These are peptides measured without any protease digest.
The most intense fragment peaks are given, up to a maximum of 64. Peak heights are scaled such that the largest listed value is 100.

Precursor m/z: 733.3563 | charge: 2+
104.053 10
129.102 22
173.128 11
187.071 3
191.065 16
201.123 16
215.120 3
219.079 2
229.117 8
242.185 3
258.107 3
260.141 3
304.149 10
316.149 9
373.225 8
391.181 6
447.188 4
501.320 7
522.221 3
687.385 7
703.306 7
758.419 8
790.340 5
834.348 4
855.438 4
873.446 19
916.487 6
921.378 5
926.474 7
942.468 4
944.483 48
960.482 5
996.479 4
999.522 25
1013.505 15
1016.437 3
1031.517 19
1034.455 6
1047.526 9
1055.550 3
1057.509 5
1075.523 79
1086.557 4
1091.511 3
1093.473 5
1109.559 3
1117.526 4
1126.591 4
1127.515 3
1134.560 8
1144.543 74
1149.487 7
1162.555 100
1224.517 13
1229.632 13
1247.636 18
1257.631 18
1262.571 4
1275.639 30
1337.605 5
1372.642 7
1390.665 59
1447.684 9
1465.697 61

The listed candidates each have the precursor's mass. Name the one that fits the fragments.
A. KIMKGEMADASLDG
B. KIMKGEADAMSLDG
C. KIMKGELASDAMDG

The answer is B, KIMKGEADAMSLDG. Matched b and y ions per candidate: 14 for A, 18 for B and 10 for C.

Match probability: 0.99
Peaks accounted for:
* 191.065 = y2
* 304.149 = y3
* 391.181 = y4
* 522.221 = y5
* 1093.473 = y11
* 1224.517 = y12
* 1337.605 = y13
* 242.185 = b2
* 373.225 = b3
* 501.320 = b4
* 687.385 = b6
* 758.419 = b7
* 873.446 = b8
* 944.483 = b9
* 1075.523 = b10
* 1162.555 = b11
* 1275.639 = b12
* 1390.665 = b13
* 855.438 = b8-18
* 926.474 = b9-18
* 1057.509 = b10-18
* 1144.543 = b11-18
* 1257.631 = b12-18
* 916.487 = a9
* 1047.526 = a10
* 1134.560 = a11
* 1247.636 = a12
* 1465.697 = p
* 173.128 = int. SL-28
* 187.071 = int. GE
* 201.123 = int. SL
* 219.079 = int. MS
* 229.117 = int. LD
* 258.107 = int. GEA
* 260.141 = int. MK
* 316.149 = int. SLD
* 447.188 = int. MSLD
* 104.053 = immonium M